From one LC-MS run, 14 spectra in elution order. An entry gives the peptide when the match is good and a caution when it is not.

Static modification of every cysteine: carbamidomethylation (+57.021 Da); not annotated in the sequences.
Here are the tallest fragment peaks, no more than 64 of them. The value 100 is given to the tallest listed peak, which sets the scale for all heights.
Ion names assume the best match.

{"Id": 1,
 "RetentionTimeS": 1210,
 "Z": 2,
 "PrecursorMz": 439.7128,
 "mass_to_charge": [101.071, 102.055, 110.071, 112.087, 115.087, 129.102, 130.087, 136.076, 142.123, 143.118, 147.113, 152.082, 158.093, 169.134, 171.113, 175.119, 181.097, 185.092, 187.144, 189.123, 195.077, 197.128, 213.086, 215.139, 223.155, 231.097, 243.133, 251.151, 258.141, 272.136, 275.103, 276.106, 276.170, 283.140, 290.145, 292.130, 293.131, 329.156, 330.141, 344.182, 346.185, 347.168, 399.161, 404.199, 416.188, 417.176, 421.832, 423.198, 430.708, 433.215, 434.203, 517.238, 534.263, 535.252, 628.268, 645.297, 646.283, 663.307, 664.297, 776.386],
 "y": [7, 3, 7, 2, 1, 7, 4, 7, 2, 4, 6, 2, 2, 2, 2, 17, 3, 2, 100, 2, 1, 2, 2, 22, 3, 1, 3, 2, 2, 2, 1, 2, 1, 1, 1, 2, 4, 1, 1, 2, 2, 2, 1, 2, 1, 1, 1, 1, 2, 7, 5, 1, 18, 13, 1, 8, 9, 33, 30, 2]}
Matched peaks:
175.119 y(1)+
290.145 y(2)+
347.168 y(3)+
434.203 y(4)+
535.252 y(5)+
664.297 y(6)+
215.139 b(2)+
344.182 b(3)+
158.093 y(1)-NH3+
272.136 y(2)-H2O+
329.156 y(3)-H2O+
330.141 y(3)-NH3+
416.188 y(4)-H2O+
417.176 y(4)-NH3+
517.238 y(5)-H2O+
646.283 y(6)-H2O+
197.128 b(2)-H2O+
187.144 a(2)+
430.708 p-H2O++
213.086 int ET-H2O
231.097 int ET
243.133 int LE
102.055 Imm-E
112.087 Imm-R-NH3
Ranked matches:
1. TLETSGN[+0.9840]R | 75%
2. TLETSGNR selected as M+1 | 20%
The 1 Da shift has two readings: isotope or deamidation.

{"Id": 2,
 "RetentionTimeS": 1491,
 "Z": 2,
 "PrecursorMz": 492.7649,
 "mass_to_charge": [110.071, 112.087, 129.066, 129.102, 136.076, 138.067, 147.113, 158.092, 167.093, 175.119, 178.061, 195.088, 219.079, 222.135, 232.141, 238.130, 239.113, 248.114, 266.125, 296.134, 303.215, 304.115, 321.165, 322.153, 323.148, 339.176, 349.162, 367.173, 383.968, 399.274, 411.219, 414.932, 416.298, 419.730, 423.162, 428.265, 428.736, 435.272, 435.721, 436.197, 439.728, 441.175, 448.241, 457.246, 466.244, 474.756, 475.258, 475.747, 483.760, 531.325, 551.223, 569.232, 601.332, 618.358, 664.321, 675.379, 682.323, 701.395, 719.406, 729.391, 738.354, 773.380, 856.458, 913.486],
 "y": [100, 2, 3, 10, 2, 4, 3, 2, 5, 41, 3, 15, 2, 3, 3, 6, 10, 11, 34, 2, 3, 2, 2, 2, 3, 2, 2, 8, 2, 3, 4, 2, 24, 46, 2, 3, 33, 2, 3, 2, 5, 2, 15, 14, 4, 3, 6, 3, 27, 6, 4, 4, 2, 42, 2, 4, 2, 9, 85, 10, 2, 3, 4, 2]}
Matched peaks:
175.119 y(1)+
303.215 y(2)+
416.298 y(3)+
531.325 y(4)+
618.358 y(5)+
719.406 y(6)+
856.458 y(7)+
428.736 y(7)++
913.486 y(8)+
457.246 y(8)++
129.066 b(2)+
266.125 b(3)+
367.173 b(4)+
569.232 b(6)+
682.323 b(7)+
158.092 y(1)-NH3+
399.274 y(3)-NH3+
601.332 y(5)-NH3+
701.395 y(6)-H2O+
419.730 y(7)-H2O++
448.241 y(8)-H2O++
248.114 b(3)-H2O+
349.162 b(4)-H2O+
436.197 b(5)-H2O+
551.223 b(6)-H2O+
238.130 a(3)+
339.176 a(4)+
483.760 p-H2O++
167.093 int GH-CO
195.088 int GH
239.113 int HT
296.134 int GHT
304.115 int TSD
441.175 int HTSD
110.071 Imm-H
112.087 Imm-R-NH3
Ranked matches:
1. AGHTSDLKR | 99%

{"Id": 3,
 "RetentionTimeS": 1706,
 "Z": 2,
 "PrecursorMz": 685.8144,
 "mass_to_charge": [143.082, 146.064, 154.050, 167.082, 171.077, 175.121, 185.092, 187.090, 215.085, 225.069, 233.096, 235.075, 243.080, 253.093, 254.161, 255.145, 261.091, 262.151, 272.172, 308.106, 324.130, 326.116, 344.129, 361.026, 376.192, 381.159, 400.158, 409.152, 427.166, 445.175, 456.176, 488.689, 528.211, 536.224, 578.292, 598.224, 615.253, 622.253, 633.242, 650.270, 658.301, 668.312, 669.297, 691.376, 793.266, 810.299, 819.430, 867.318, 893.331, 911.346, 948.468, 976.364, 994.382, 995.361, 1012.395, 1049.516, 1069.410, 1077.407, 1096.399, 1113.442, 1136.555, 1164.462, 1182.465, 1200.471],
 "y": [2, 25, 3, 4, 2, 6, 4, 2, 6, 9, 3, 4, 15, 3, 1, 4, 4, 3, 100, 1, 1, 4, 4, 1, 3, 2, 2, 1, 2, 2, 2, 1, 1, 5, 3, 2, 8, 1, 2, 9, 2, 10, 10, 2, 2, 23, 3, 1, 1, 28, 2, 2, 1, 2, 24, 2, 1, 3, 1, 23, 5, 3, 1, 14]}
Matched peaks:
175.121 y(1)+
262.151 y(2)+
578.292 y(5)+
691.376 y(6)+
819.430 y(7)+
948.468 y(8)+
1049.516 y(9)+
1136.555 y(10)+
235.075 b(2)+
171.077 b(2)-CH4SO+
Ranked matches:
1. SM[+15.9949]STEQLSQTSR | 90%

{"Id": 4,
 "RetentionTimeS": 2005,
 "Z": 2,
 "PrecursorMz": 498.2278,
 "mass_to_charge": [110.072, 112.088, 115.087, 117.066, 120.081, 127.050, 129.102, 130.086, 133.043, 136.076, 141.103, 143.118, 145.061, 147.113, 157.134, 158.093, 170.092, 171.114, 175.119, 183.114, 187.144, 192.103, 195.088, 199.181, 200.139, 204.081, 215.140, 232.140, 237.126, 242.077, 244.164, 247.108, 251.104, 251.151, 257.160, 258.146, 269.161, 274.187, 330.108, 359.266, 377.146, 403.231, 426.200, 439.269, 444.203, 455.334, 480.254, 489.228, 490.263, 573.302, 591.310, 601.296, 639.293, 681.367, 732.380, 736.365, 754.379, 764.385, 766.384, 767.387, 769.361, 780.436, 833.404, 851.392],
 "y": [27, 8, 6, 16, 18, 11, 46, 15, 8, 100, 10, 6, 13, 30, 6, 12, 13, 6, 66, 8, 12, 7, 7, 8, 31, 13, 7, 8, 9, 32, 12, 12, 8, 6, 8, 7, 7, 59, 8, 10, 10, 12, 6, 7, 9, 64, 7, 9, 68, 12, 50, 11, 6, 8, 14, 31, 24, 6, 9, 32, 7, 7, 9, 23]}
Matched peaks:
175.119 y(1)+
274.187 y(2)+
403.231 y(3)+
490.263 y(4)+
591.310 y(5)+
754.379 y(6)+
851.392 y(7)+
426.200 y(7)++
145.061 b(2)+
242.077 b(3)+
158.093 y(1)-NH3+
257.160 y(2)-NH3+
573.302 y(5)-H2O+
736.365 y(6)-H2O+
127.050 b(2)-H2O+
117.066 a(2)+
112.088 Imm-R-NH3
136.076 Imm-Y
Ranked matches:
1. GSD[-18.0106]YTSEVR | 75%
2. GSDYT[-18.0106]SEVR | 10%
3. something unlisted | 15%
The fragments leave the site open.

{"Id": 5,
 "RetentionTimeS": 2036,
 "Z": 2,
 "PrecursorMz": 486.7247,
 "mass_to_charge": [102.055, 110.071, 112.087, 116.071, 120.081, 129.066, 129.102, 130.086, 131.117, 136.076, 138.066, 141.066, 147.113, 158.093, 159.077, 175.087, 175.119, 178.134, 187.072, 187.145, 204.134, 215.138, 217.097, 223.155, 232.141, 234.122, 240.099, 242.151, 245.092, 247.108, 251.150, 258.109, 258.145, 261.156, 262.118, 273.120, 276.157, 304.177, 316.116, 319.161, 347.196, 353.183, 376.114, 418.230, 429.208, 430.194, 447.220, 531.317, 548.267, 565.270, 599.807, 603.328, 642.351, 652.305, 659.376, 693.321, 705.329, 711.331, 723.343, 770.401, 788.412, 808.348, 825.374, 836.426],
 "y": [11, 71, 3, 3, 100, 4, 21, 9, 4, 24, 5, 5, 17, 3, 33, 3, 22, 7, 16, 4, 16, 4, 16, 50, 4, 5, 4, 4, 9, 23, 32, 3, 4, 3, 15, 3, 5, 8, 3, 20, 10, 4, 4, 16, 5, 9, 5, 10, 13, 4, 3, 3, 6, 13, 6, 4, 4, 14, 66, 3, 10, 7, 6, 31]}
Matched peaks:
147.113 y(1)+
204.134 y(2)+
319.161 y(3)+
447.220 y(4)+
548.267 y(5)+
711.331 y(6)+
825.374 y(7)+
262.118 b(2)+
129.102 y(1)-H2O+
130.086 y(1)-NH3+
429.208 y(4)-H2O+
430.194 y(4)-NH3+
693.321 y(6)-H2O+
808.348 y(7)-NH3+
245.092 b(2)-NH3+
234.122 a(2)+
120.081 Imm-F
136.076 Imm-Y
Ranked matches:
1. FNYTQN[+0.9840]GK | 99%

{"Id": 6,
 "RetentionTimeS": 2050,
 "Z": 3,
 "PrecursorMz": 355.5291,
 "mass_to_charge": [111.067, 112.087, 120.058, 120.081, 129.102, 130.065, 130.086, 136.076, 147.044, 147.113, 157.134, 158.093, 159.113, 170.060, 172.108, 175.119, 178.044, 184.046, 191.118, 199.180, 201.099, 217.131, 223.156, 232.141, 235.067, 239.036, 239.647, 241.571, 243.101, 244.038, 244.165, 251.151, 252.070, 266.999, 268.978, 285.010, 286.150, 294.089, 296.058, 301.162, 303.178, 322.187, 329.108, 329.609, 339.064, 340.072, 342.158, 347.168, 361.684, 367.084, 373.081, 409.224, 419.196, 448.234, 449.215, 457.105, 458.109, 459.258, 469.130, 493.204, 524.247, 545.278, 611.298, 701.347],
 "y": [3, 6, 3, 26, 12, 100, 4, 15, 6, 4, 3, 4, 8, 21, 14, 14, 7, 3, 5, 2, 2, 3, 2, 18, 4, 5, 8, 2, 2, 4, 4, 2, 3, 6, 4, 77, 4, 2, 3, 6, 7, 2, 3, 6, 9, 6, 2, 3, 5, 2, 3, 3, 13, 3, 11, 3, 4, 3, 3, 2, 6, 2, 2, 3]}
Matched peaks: nothing assigned
Ranked matches: unassigned

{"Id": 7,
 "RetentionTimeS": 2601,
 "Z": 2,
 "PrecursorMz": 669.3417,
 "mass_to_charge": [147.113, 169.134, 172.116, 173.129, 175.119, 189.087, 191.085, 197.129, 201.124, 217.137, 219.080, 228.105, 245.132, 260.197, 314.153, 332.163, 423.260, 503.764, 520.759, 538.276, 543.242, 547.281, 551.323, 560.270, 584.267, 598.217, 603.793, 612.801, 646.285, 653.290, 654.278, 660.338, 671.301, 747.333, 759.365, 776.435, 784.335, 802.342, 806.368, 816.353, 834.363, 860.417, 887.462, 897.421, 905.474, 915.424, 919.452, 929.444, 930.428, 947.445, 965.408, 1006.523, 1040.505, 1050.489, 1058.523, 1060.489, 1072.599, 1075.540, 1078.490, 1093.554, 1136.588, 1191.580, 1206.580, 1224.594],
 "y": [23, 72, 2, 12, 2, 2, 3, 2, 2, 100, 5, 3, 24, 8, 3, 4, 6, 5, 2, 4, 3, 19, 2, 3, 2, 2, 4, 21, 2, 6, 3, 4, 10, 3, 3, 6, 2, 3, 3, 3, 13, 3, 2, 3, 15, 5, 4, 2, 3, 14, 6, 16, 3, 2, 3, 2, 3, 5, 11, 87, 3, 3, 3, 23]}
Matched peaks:
147.113 y(1)+
260.197 y(2)+
423.260 y(3)+
551.323 y(4)+
776.435 y(6)+
905.474 y(7)+
1006.523 y(8)+
503.764 y(8)++
1093.554 y(9)+
547.281 y(9)++
1224.594 y(10)+
612.801 y(10)++
245.132 b(2)+
332.163 b(3)+
915.424 b(8)+
1078.490 b(9)+
1191.580 b(10)+
887.462 y(7)-H2O+
1075.540 y(9)-H2O+
538.276 y(9)-H2O++
1206.580 y(10)-H2O+
603.793 y(10)-H2O++
314.153 b(3)-H2O+
897.421 b(8)-H2O+
217.137 a(2)+
1050.489 a(9)+
660.338 p-H2O++
189.087 int ST
191.085 int MS-CO
219.080 int MS
Ranked matches:
1. IMSTED[-18.0106]KQYLK | 85%
2. IMSTE[-18.0106]DKQYLK | 5%
The fragments leave the site open.

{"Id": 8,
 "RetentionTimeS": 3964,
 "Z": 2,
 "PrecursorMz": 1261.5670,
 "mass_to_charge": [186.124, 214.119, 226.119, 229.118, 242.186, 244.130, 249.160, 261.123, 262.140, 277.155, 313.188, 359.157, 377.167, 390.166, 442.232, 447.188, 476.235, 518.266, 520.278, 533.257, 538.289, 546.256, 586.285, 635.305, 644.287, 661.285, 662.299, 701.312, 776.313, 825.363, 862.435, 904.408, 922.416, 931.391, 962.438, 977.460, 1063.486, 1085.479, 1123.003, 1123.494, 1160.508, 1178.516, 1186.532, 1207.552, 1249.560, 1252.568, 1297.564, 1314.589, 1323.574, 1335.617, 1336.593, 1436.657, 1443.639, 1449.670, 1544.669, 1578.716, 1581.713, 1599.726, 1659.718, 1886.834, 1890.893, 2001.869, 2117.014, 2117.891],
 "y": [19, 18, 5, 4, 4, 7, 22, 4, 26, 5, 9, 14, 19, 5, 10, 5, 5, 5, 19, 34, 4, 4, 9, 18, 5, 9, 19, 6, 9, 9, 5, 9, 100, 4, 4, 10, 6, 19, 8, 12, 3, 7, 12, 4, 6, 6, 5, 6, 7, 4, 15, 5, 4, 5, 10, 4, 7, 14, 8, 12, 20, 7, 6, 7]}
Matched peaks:
262.140 y(2)+
377.167 y(3)+
476.235 y(4)+
533.257 y(5)+
662.299 y(6)+
825.363 y(7)+
922.416 y(8)+
1085.479 y(9)+
1186.532 y(10)+
1314.589 y(11)+
1443.639 y(12)+
1544.669 y(13)+
1659.718 y(14)+
1886.834 y(17)+
2001.869 y(18)+
1123.003 y(20)++
277.155 b(2)+
520.278 b(4)+
635.305 b(5)+
862.435 b(8)+
977.460 b(9)+
1207.552 b(11)+
1335.617 b(12)+
1436.657 b(13)+
1599.726 b(14)+
244.130 y(2)-H2O+
359.157 y(3)-H2O+
644.287 y(6)-H2O+
904.408 y(8)-H2O+
1297.564 y(11)-NH3+
1581.713 b(14)-H2O+
249.160 a(2)+
229.118 int ID
242.186 int IK
261.123 int YP
390.166 int PYE
447.188 int PYEG
546.256 int PYEGV
661.285 int PYEGVD
Ranked matches:
1. YIKDN[+0.9840]GGIDTEQTYPYEGVDDK selected as M+1 | 90%

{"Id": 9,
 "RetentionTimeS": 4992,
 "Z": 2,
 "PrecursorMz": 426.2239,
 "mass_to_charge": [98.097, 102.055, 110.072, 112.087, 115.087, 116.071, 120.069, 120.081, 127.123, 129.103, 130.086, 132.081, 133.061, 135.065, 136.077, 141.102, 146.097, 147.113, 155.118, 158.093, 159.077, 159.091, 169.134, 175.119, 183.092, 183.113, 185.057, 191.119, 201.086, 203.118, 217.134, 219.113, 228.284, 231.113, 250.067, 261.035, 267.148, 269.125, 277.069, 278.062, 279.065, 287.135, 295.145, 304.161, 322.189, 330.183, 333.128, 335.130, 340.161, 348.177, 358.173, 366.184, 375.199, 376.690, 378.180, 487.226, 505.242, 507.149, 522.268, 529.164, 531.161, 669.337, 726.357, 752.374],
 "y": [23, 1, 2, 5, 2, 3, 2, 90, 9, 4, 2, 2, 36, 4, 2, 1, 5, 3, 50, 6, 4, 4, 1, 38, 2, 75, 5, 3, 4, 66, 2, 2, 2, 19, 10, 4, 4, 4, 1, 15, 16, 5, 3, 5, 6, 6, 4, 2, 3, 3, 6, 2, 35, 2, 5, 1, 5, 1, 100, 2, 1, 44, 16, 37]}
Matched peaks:
175.119 y(1)+
304.161 y(2)+
375.199 y(3)+
522.268 y(4)+
669.337 y(5)+
726.357 y(6)+
183.113 b(2)+
330.183 b(3)+
158.093 y(1)-NH3+
287.135 y(2)-NH3+
358.173 y(3)-NH3+
505.242 y(4)-NH3+
98.097 a(1)+
155.118 a(2)+
191.119 int FA-CO
201.086 int AE
219.113 int FA
267.148 int FF-CO
295.145 int FF
366.184 int FFA
102.055 Imm-E
112.087 Imm-R-NH3
120.081 Imm-F
Ranked matches:
1. [+26.0157]-VGFFAER | 80%
2. something unlisted | 20%

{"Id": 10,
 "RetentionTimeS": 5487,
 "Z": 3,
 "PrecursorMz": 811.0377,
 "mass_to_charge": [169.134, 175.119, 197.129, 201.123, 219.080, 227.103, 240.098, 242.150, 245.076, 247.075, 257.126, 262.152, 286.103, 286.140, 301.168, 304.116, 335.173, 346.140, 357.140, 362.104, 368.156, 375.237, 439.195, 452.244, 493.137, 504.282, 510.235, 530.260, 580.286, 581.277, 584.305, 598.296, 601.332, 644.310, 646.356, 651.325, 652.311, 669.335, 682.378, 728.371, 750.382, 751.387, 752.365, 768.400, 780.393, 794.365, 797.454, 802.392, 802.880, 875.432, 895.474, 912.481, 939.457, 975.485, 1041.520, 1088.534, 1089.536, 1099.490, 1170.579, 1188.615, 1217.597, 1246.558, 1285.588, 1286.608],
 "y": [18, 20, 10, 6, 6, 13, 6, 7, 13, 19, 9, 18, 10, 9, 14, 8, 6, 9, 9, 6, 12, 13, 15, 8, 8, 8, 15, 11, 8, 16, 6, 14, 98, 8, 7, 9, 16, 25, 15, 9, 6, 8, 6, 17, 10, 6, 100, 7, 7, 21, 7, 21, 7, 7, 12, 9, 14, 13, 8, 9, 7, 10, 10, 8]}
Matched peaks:
175.119 y(1)+
262.152 y(2)+
375.237 y(3)+
504.282 y(4)+
601.332 y(5)+
301.168 y(5)++
797.454 y(7)+
912.481 y(8)+
1041.520 y(9)+
1170.579 y(10)+
1285.588 y(11)+
257.126 b(2)+
598.296 b(6)+
669.335 b(7)+
768.400 b(8)+
584.305 y(5)-NH3+
240.098 b(2)-NH3+
368.156 b(3)-NH3+
439.195 b(4)-NH3+
510.235 b(5)-NH3+
580.286 b(6)-H2O+
581.277 b(6)-NH3+
651.325 b(7)-H2O+
652.311 b(7)-NH3+
750.382 b(8)-H2O+
169.134 int PV-CO
197.129 int PV
201.123 int IS
219.080 int MD-CO
227.103 int PE
242.150 int AAV
245.076 int DE
247.075 int MD
362.104 int DMD
751.387 b(8)-H2O+ iso1
Ranked matches:
1. QQQAAAAVMDMDEEDPVPEISR selected as M+1 | 99%

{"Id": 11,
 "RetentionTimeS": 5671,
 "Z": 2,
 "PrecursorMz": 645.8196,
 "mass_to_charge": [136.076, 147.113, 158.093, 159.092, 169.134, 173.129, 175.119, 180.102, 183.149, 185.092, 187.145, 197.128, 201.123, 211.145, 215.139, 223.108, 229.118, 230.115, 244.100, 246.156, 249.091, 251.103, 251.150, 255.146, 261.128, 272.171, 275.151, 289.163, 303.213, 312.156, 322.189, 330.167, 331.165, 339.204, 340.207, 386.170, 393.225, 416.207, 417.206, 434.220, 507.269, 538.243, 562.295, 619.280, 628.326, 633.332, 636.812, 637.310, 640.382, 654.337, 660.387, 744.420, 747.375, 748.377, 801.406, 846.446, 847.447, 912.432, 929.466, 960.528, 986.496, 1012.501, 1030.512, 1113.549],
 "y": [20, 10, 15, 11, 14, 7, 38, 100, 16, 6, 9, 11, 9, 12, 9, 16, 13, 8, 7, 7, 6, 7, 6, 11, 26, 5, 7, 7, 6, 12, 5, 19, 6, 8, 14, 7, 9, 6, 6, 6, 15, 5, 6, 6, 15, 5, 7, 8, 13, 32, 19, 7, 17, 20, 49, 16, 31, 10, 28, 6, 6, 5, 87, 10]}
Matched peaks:
175.119 y(1)+
246.156 y(2)+
393.225 y(3)+
507.269 y(4)+
654.337 y(5)+
801.406 y(6)+
929.466 y(7)+
1030.512 y(8)+
261.128 b(2)+
158.093 y(1)-NH3+
912.432 y(7)-NH3+
1012.501 y(8)-H2O+
1113.549 y(9)-CH4SO+
197.128 b(2)-CH4SO+
636.812 p-H2O++
637.310 p-H2O++ iso1
Ranked matches:
1. IM[+15.9949]TQFFNFAR | 99%

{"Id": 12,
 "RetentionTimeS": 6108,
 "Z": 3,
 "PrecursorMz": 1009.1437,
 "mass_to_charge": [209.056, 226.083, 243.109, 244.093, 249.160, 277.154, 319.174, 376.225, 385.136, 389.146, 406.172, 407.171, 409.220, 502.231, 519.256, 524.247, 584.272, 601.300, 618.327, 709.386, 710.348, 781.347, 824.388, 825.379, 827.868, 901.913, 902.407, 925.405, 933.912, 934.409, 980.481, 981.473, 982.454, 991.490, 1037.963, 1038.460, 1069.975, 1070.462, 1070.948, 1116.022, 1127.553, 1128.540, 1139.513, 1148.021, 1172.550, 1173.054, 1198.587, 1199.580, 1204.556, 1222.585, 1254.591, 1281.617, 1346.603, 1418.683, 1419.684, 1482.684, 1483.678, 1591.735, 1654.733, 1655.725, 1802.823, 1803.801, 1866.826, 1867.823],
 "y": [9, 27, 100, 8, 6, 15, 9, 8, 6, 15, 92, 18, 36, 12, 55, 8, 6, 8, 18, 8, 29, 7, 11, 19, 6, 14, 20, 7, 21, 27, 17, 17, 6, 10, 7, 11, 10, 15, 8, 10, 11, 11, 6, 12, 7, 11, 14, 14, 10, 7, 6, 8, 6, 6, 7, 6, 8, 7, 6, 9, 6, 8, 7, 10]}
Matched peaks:
409.220 y(3)+
524.247 y(4)+
710.348 y(6)+
825.379 y(7)+
981.473 y(9)+
1128.540 y(10)+
1199.580 y(11)+
1346.603 y(12)+
1483.678 y(13)+
1655.725 y(15)+
1866.826 y(17)+
933.912 y(17)++
1069.975 y(20)++
1148.021 y(22)++
1204.556 y(23)++
243.109 b(2)+
406.172 b(3)+
519.256 b(4)+
618.327 b(5)+
1802.823 y(17)-CH4SO+
901.913 y(17)-CH4SO++
925.405 y(17)-NH3++
1037.963 y(20)-CH4SO++
1116.022 y(22)-CH4SO++
1139.513 y(22)-NH3++
1172.550 y(23)-CH4SO++
226.083 b(2)-NH3+
389.146 b(3)-NH3+
502.231 b(4)-NH3+
601.300 b(5)-NH3+
249.160 int YL-CO
277.154 int YL
376.225 int YLV
902.407 y(17)-CH4SO++ iso1
934.409 y(17)++ iso1
1038.460 y(20)-CH4SO++ iso1
1173.054 y(23)-CH4SO++ iso1
1867.823 y(17)+ iso1
Ranked matches:
1. NQYLVLGVGTNPNGDHM[+15.9949]AFGVN[+0.9840]SVDSFR | 50%
2. NQYLVLGVGTNPN[+0.9840]GDHM[+15.9949]AFGVNSVDSFR | 45%
The fragments leave the site open.

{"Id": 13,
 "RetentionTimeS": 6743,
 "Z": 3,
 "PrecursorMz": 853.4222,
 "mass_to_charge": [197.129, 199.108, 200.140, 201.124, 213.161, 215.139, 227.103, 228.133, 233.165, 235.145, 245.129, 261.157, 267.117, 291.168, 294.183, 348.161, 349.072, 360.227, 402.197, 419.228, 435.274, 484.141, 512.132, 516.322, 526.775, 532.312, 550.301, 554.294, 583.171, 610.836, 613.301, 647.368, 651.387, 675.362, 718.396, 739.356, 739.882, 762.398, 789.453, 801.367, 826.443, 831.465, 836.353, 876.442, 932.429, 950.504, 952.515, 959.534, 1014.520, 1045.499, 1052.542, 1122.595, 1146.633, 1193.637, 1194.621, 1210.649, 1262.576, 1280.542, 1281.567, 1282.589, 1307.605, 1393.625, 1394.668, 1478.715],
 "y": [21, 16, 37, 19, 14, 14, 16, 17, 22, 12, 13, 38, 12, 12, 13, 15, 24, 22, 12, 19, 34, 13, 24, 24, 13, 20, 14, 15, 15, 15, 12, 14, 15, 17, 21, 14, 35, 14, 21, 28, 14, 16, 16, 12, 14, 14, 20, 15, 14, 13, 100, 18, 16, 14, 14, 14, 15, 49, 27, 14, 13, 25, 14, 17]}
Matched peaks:
435.274 y(3)+
550.301 y(4)+
826.443 y(6)+
1052.542 y(8)+
526.775 y(8)++
647.368 b(5)+
762.398 b(6)+
876.442 b(7)+
1280.542 b(10)+
1393.625 b(11)+
360.227 int VFI
Ranked matches:
1. RVFIMDNCEDLIPEYLN[+0.9840]FIR | 99%

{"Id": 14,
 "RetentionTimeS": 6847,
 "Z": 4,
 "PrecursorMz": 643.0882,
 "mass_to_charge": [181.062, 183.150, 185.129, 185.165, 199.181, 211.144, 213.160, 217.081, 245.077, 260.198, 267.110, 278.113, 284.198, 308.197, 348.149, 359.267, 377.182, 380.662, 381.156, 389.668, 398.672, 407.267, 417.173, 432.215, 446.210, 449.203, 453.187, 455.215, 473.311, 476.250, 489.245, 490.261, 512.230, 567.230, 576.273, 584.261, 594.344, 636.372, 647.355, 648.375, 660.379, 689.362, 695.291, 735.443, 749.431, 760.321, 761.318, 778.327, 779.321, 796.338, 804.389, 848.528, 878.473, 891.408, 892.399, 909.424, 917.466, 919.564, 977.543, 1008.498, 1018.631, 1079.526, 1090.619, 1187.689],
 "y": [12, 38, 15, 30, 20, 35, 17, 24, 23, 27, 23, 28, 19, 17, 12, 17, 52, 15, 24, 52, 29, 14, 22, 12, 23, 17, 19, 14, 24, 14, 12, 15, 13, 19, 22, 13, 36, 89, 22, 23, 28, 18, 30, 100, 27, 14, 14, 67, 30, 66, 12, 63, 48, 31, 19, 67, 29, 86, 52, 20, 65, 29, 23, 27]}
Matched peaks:
432.215 y(3)+
489.245 y(4)+
576.273 y(5)+
689.362 y(6)+
804.389 y(7)+
917.466 y(8)+
245.077 b(2)+
217.081 a(2)+
Ranked matches:
1. DEIALHDLPAIIDHVLDISGQER | 90%

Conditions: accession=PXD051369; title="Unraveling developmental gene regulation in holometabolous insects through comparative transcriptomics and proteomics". Sample from Bombyx mori. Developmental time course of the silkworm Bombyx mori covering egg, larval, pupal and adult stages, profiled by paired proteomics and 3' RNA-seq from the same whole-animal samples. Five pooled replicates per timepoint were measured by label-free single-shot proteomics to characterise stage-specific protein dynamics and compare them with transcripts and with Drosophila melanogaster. Sample details: material: whole animal; time: egg, freshly laid (white); stage: egg. Proteins were subjected to digestion with trypsin. The measurements used Orbitrap Exploris 480 as the mass spectrometer and HCD for fragmentation.